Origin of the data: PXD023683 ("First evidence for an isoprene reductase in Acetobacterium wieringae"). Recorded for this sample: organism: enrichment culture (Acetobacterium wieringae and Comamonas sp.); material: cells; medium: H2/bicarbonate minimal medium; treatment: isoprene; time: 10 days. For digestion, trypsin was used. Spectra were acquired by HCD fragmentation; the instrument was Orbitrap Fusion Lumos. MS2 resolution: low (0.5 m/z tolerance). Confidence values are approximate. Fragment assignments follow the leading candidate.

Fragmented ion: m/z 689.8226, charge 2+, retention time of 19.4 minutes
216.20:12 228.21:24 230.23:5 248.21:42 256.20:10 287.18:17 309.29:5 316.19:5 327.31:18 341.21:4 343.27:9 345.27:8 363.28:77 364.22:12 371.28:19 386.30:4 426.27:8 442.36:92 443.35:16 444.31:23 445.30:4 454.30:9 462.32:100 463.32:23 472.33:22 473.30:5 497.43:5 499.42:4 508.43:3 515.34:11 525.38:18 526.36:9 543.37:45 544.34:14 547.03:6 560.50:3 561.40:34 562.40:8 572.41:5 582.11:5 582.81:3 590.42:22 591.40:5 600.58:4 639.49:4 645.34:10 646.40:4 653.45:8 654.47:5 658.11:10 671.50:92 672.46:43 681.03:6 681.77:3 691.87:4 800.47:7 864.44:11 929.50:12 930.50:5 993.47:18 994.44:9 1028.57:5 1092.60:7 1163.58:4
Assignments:
216.20 b2
287.18 b3
386.30 b4
515.34 b5
547.03 y9 2+
572.41 b6
639.49 y11 2+
681.03 precursor-H2O 2+
800.47 b8
864.44 y7
929.50 b9
930.50 b9 M+1
993.47 y8
994.44 y8 M+1
1092.60 y9
1163.58 y10
Possible peptides:
#1 TNAVEGNNEM[Oxidation]KR: 90%
Elemental formula: C53H91N19O22S | Theoretical neutral mass: 1377.6307 Da | Bond coverage: 8 of 11 | Order not shown by the fragments: M10-R12